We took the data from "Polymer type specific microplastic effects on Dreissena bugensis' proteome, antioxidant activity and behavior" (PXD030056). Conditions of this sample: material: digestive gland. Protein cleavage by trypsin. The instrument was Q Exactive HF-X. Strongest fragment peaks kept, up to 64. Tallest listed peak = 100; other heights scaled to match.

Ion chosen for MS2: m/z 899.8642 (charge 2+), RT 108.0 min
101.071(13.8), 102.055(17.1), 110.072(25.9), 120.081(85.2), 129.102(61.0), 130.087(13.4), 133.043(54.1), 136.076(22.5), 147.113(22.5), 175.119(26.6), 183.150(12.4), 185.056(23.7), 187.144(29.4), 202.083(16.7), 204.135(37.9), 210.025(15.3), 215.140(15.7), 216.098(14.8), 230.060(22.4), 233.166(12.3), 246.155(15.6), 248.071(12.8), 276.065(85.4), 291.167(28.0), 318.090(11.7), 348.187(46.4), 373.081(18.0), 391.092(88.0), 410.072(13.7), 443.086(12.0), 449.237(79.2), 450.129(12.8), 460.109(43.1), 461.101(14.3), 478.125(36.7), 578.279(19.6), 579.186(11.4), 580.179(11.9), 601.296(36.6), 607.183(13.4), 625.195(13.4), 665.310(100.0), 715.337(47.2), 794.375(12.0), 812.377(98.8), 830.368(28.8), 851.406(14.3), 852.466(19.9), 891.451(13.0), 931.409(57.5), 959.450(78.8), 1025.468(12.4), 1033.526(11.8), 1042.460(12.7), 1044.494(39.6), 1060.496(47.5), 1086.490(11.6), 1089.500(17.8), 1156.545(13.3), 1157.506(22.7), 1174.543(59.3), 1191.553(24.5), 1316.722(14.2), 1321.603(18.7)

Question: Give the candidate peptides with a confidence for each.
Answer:
  C(cam)DDSFNTFFSETGSGK, probability 99%

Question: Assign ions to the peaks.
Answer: 665.31: y7, 812.38: y8, 391.09: b3, 276.07: b2, 120.08: immonium F, 449.24: y5, 959.45: y9, 129.10: y1-H2O, 1174.54: y11, 133.04: a1, 1060.50: y10, 348.19: y4, 460.11: b4-H2O, 204.14: y2, 478.13: b4, 291.17: y3, 1157.51: y11-NH3, 147.11: y1, 578.28: y6, 1321.60: y12, 373.08: b3-H2O, 102.06: immonium E, 202.08: int. GSG, 216.10: int. NT, 607.18: b5-H2O, 625.20: b5, 130.09: y1-NH3, 450.13: a4, 248.07: a2, 794.38: y8-H2O

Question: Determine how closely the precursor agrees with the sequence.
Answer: Against the calculated m/z of 899.8649, the error is -0.7 ppm.

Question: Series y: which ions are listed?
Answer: y1, y2, y3, y4, y5, y6, y7, y8, y9, y10, y11 and y12.

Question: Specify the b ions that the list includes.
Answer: b2, b3, b4 and b5.

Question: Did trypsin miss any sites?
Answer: None were missed.